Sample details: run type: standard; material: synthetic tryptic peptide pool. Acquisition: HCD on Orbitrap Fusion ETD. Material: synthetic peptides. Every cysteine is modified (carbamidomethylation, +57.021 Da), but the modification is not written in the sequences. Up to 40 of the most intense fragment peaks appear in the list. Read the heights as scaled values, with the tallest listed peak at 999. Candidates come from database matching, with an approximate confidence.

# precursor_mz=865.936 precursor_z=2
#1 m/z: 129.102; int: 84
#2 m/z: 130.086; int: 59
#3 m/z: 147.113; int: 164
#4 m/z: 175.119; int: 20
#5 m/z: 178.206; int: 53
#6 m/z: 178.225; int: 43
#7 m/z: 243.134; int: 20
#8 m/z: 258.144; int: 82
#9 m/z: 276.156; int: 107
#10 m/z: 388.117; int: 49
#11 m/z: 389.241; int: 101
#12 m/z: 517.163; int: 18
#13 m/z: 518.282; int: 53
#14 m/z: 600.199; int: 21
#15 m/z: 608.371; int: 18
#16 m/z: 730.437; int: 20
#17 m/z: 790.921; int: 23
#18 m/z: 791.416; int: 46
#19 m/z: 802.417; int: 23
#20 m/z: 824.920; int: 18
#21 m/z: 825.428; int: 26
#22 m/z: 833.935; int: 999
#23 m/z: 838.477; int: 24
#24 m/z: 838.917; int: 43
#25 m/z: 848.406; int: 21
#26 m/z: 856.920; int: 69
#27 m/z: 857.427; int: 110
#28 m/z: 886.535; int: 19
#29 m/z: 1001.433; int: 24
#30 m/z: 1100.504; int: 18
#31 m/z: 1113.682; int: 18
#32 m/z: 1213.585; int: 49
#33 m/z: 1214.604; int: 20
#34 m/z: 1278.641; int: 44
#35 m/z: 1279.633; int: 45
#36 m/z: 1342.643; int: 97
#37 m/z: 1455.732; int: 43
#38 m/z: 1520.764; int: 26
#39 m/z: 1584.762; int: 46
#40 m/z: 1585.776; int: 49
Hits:
1) (pyro)-QEM(ox)ETQVRVLELEK	99%
Annotation:
#1 m/z: 129.102; int: 84; ann: y1-H2O
#2 m/z: 130.086; int: 59; ann: y1-NH3
#3 m/z: 147.113; int: 164; ann: y1
#4 m/z: 175.119; int: 20; ann: none
#5 m/z: 178.206; int: 53; ann: none
#6 m/z: 178.225; int: 43; ann: none
#7 m/z: 243.134; int: 20; ann: int(LE)
#8 m/z: 258.144; int: 82; ann: y2-H2O
#9 m/z: 276.156; int: 107; ann: y2
#10 m/z: 388.117; int: 49; ann: b3
#11 m/z: 389.241; int: 101; ann: y3
#12 m/z: 517.163; int: 18; ann: b4
#13 m/z: 518.282; int: 53; ann: y4
#14 m/z: 600.199; int: 21; ann: b5-H2O
#15 m/z: 608.371; int: 18; ann: none
#16 m/z: 730.437; int: 20; ann: y6
#17 m/z: 790.921; int: 23; ann: none
#18 m/z: 791.416; int: 46; ann: none
#19 m/z: 802.417; int: 23; ann: none
#20 m/z: 824.920; int: 18; ann: none
#21 m/z: 825.428; int: 26; ann: none
#22 m/z: 833.935; int: 999; ann: p-CH4SO^2
#23 m/z: 838.477; int: 24; ann: none
#24 m/z: 838.917; int: 43; ann: none
#25 m/z: 848.406; int: 21; ann: none
#26 m/z: 856.920; int: 69; ann: p-H2O^2
#27 m/z: 857.427; int: 110; ann: p-NH3^2
#28 m/z: 886.535; int: 19; ann: y7
#29 m/z: 1001.433; int: 24; ann: b8
#30 m/z: 1100.504; int: 18; ann: b9
#31 m/z: 1113.682; int: 18; ann: y9
#32 m/z: 1213.585; int: 49; ann: b10
#33 m/z: 1214.604; int: 20; ann: b10+i
#34 m/z: 1278.641; int: 44; ann: b11-CH4SO
#35 m/z: 1279.633; int: 45; ann: b11-CH4SO+i
#36 m/z: 1342.643; int: 97; ann: b11
#37 m/z: 1455.732; int: 43; ann: b12
#38 m/z: 1520.764; int: 26; ann: b13-CH4SO
#39 m/z: 1584.762; int: 46; ann: b13
#40 m/z: 1585.776; int: 49; ann: b13+i